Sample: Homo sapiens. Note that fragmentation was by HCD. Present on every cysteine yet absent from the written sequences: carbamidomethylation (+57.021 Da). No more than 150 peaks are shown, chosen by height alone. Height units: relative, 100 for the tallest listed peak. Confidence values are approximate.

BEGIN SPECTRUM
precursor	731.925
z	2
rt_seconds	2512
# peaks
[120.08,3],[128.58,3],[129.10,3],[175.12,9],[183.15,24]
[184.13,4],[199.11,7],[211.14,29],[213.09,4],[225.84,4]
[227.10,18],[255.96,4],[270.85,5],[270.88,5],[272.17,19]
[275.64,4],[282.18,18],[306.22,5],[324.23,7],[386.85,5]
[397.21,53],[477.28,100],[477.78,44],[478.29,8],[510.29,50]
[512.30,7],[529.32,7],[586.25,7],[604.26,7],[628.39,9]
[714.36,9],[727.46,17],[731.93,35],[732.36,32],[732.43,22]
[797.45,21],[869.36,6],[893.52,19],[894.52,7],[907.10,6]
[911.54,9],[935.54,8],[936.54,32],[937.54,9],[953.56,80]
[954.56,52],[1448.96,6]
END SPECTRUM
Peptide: LPLADPEVVTRPR (firm, 99%)
Chemical formula: C65H111N19O19 | Monoisotopic mass: 1461.8304 Da | Bond coverage: 8 of 12 | Protein match: Rho GTPase-activating protein SYDE1 (SYDE1, Q6ZW31) | Residues: 626-638 | Organism: Homo sapiens | Residues the ladder does not order: L1-P2, A4-D5, P6-E7, T10-R11
Fragment ions:
- y1, 175.12
- a2, 183.15
- int(PE-CO), 199.11
- b2, 211.14
- int(DP), 213.09
- int(PE), 227.10
- y2, 272.17
- int(PLA), 282.18
- b3-H2O, 306.22
- b3, 324.23
- int(PLAD), 397.21
- y8(2+), 477.28
- y8(2+) iso1, 477.78
- y8(2+) iso2, 478.29
- b5, 510.29
- y4-NH3, 512.30
- y4, 529.32
- y5, 628.39
- y6, 727.46
- precursor(2+), 731.93
- precursor(2+) iso1, 732.43
- y8-H2O, 935.54
- y8-NH3, 936.54
- y8-NH3 iso1, 937.54
- y8, 953.56
- y8 iso1, 954.56